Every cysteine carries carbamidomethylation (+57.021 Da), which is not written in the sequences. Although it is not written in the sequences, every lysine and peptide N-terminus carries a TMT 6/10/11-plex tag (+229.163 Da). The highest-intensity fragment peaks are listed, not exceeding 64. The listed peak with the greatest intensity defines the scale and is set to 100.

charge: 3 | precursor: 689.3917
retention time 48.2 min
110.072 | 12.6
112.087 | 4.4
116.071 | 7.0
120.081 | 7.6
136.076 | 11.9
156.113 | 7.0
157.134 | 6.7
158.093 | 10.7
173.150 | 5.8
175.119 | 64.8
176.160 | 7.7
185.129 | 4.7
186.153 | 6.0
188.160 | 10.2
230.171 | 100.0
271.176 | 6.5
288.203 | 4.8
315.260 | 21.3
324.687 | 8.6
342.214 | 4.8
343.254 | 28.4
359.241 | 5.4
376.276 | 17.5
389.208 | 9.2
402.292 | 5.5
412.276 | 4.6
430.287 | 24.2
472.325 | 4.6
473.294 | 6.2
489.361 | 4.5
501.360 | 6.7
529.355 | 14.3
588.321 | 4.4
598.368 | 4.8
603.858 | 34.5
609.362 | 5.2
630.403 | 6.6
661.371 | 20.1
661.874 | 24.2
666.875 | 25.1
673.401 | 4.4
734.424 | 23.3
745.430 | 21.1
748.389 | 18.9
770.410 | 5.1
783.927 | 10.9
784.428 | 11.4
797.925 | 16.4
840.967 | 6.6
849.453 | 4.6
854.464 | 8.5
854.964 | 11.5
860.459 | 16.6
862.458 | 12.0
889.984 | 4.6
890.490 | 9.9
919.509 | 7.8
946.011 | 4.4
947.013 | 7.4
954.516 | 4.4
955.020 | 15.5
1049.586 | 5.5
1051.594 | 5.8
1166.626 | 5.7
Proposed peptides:
1. LSVTDDKDM[Dioxidation]VLALR: probable
Modifications: dioxidation on M9
Calculated mass: 2065.1495 Da
Mass error: +1.8 ppm
Taxon: Mus musculus
Residues the ladder does not order: none
Peaks accounted for:
230.171: intact tag
175.119: y1
603.858: y8^2
343.254: b1
666.875: b8^2
661.874: y9^2 M+1
430.287: b2
734.424: y6
315.260: a1
745.430: b5
661.371: y9^2
748.389: b9^2
860.459: b6
797.925: b10^2
529.355: b3
862.458: y13^2
854.964: b11^2 M+1
158.093: y1-17
890.490: b12^2 M+1
854.464: b11^2
501.360: a3
157.134: LA-28 internal
630.403: b4
271.176: y2-17
473.294: DK internal
402.292: a2
359.241: y3
609.362: b7^2
342.214: y3-17
288.203: y2
185.129: LA internal
889.984: b12^2
472.325: y4
849.453: y7
412.276: b2-18
112.087: immonium R-17
588.321: DDK internal

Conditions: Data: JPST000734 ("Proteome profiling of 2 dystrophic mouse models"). Biological source: Mus musculus. Muscle cryosections lysed in SDS, filter-aided digestion with trypsin, TMT10plex labelling, IPG-IEF pH 3.7-4.9 peptide fractionation; nanoLC C18 with DMSO/formic acid gradient, Q Exactive data-dependent top-5 HCD. Sample details: strain: C57BL/6 background; material: tibialis anterior muscle; health: mixed: healthy and Duchenne muscular dystrophy models; time: 80 weeks of age; multiplexed genotypes: wild type, mdx, mdx52 (3 mice each); fraction: IEF fraction 43. Proteolysis: trypsin. Instrument = Q Exactive; fragmentation = HCD.